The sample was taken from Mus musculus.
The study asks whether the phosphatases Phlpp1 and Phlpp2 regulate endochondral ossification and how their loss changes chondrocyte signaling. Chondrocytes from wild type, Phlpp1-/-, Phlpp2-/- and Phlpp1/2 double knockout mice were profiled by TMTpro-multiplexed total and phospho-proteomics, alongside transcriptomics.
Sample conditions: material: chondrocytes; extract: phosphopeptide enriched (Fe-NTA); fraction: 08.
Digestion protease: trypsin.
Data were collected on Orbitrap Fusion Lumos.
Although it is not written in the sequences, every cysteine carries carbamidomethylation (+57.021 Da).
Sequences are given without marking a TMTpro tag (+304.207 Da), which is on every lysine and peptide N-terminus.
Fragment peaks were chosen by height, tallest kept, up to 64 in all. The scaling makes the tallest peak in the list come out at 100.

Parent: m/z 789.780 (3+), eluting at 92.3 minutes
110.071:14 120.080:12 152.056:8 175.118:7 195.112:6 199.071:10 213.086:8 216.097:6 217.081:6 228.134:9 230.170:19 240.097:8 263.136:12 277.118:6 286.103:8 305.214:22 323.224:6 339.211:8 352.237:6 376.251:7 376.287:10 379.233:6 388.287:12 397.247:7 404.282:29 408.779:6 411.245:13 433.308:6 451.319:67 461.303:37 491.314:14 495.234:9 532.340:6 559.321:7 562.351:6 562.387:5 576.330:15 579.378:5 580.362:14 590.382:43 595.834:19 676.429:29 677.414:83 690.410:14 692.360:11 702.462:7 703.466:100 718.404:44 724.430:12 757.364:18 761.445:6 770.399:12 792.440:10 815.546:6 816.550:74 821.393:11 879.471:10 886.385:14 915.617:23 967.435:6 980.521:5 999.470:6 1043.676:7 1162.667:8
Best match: VSVLIVQQTDTSDPEK
Estimated confidence: high, 99%
Other candidates: n/a
Modifications: only the fixed ones; Matched intensity: 55%; Bond coverage: 13 of 15; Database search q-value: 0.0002; From protein: Ran GTPase-activating protein 1 (Rangap1, P46061); Taxon: Mus musculus; Measured neutral mass: 2366.318 Da
Fragment assignments:
451.319: y1
580.362: y2
677.414: y3
339.211: y3^2
792.440: y4
879.471: y5
980.521: y6
404.282: b1
491.314: b2
590.382: b3
703.466: b4
816.550: b5
915.617: b6
1043.676: b7
433.308: y1-18
562.351: y2-18
376.287: a1
562.387: a3
199.071: int(TD-18)
213.086: int(DP)
217.081: int(TD)
228.134: int(VQ)
305.214: cleaved tag